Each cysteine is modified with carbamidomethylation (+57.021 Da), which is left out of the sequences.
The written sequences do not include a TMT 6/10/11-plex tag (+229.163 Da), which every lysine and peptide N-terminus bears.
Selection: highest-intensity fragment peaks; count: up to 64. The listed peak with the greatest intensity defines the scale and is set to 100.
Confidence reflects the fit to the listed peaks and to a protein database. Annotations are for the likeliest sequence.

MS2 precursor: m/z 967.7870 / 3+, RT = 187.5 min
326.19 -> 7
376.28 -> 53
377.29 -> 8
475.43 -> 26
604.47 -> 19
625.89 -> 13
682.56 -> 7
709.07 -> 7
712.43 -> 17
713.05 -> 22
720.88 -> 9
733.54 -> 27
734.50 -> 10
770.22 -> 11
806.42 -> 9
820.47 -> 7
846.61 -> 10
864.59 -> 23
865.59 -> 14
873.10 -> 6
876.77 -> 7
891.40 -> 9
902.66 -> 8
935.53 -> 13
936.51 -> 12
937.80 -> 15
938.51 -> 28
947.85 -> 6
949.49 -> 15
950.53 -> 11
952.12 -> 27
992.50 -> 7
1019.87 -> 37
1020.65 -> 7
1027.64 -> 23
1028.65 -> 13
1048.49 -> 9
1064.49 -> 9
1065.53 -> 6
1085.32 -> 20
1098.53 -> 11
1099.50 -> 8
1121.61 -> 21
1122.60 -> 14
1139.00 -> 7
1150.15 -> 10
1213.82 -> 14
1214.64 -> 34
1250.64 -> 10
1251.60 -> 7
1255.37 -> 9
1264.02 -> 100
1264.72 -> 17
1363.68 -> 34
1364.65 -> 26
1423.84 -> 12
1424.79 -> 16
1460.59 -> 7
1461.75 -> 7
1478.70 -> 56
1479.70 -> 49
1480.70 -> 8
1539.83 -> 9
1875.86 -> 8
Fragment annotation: y1 = 376.28, y2 = 475.43, y3 = 604.47, y4 = 733.54, y5 = 864.59, y6 = 1027.64, y7 = 1098.53, y8 = 1213.82, y10 = 1423.84, y10²⁺ = 712.43, y11²⁺ = 770.22, y13²⁺ = 891.40, y16²⁺ = 1048.49, b5 = 806.42, b6 = 935.53, b7 = 992.50, b8 = 1121.61, b9 = 1250.64, b9²⁺ = 625.89, b10 = 1363.68, b10²⁺ = 682.56, b11 = 1478.70, b14²⁺ = 902.66, b15²⁺ = 937.80, b16²⁺ = 1019.87, b17²⁺ = 1085.32, b20²⁺ = 1264.02, y5-H2O = 846.61, y1 iso1 = 377.29, y4 iso1 = 734.50, y5 iso1 = 865.59, y6 iso1 = 1028.65, y7 iso1 = 1099.50, b8 iso1 = 1122.60, b9 iso1 = 1251.60, b10 iso1 = 1364.65, b11 iso1 = 1479.70
Best hit: EGNEM(ox)EGEELDPLDAYMEEVK
Certainty: 0.99
Modified residues: oxidation on M5
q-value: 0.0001
Protein match: Probable ATP-dependent RNA helicase DDX46 (DDX46, Q7L014)
Location: 216-236
Organism: Homo sapiens
Order not fixed by the main ion series: E1-M5, P12-L13

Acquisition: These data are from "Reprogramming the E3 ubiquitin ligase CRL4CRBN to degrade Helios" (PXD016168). Sample source (organism): Homo sapiens. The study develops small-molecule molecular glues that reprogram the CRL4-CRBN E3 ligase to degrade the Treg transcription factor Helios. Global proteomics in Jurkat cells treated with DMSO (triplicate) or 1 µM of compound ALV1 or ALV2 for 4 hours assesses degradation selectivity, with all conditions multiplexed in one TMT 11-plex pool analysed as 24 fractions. The sample: run type: fraction series; strain: Jurkat; material: cells; health: T-cell acute lymphoblastic leukemia cell line; time: 4 hours; tmt channels: vehicle (DMSO) x3, ALV1 1 µM, ALV2 1 µM; fraction: 11. Digestion protease: trypsin. The mass spectrometer used was Orbitrap Fusion Lumos, with CID as the fragmentation method. Fragment masses are of low resolution, good to about 0.5 m/z.